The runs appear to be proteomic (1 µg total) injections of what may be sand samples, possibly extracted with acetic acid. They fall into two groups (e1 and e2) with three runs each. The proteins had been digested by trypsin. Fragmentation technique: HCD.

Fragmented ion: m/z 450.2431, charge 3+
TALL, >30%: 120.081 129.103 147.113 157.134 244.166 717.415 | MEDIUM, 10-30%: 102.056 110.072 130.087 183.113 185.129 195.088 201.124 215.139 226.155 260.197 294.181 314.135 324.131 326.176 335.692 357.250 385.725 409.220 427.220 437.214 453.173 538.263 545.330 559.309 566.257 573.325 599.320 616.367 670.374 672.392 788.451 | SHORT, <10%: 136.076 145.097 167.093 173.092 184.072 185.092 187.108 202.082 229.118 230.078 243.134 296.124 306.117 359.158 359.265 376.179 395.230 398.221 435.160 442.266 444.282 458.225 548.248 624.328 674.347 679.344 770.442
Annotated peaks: 147.11 (y1 +K), 244.17 (y2 +P), 357.25 (y3 +L), 573.33 (y5 +SE), 670.37 (y6 +P), 335.69 (y6^2), 243.13 (b2 +LE), 437.21 (b4 +GH), 566.26 (b5 +E), 679.34 (b6 +I), 129.10 (y1-H2O), 130.09 (y1-NH3), 226.16 (y2-H2O), 548.25 (b5-H2O), 215.14 (a2), 409.22 (a4), 538.26 (a5), 296.12 (PSE-H2O internal), 306.12 (EGH-H2O internal), 314.14 (PSE internal), 324.13 (EGH internal), 427.22 (EIPS internal), 453.17 (EGHE internal), 102.06 (immonium E), 110.07 (immonium H)
ID: LEGHEIPSELPK
Match probability: 0.99
Next best: -
Elemental formula: C60H97N15O20; Error: +3.0 ppm; Backbone bonds with an ion: 8 of 11; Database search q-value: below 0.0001